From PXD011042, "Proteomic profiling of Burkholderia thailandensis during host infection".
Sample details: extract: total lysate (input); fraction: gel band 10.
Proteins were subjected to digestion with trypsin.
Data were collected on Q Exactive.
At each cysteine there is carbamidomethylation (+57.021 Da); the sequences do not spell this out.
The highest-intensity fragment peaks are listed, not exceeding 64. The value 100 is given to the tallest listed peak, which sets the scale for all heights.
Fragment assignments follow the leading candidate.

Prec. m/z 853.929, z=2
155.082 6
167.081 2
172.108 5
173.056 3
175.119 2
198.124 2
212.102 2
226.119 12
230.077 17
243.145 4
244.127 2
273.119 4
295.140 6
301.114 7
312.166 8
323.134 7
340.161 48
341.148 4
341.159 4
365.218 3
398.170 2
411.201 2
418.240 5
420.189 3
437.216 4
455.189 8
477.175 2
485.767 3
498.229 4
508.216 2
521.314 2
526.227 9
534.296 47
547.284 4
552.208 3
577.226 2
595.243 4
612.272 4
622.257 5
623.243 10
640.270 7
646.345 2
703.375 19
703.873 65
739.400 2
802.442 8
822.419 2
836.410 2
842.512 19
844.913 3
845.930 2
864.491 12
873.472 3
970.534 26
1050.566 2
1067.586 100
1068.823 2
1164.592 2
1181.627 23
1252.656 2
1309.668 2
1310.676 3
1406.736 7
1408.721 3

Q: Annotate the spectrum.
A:
- y1, 175.119
- y4, 418.240
- y5, 547.284
- y6, 646.345
- y7, 703.375
- y8, 802.442
- y9, 873.472
- y10, 970.534
- y10^2, 485.767
- y11, 1067.586
- y11^2, 534.296
- y12, 1181.627
- y13, 1252.656
- y15, 1406.736
- y15^2, 703.873
- y16^2, 739.400
- b2, 173.056
- b3, 230.077
- b4, 301.114
- b5, 398.170
- b6, 455.189
- b7, 526.227
- b8, 640.270
- y11-NH3, 1050.566
- y12-NH3, 1164.592
- b7-H2O, 508.216
- b8-H2O, 622.257
- b8-NH3, 623.243
- a4, 273.119
- a7, 498.229
- a8, 612.272
- precursor-H2O^2, 844.913
- internal PG, 155.082
- internal NP, 212.102
- internal GAP, 226.119
- internal ATA, 244.127
- internal PGAN, 340.161
- internal PPAV, 365.218
- internal PGANP, 437.216

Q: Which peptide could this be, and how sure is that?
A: DGGAPGANPPAVGVEATAR
Confidence in the match: near certain

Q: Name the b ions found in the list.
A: b2, b3, b4, b5, b6, b7 and b8.

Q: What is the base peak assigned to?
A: The signal at m/z 1067.586 corresponds to y11, namely the last 11 residues (PPAVGVEATAR), charge 1+.

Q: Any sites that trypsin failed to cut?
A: Missed sites: 0.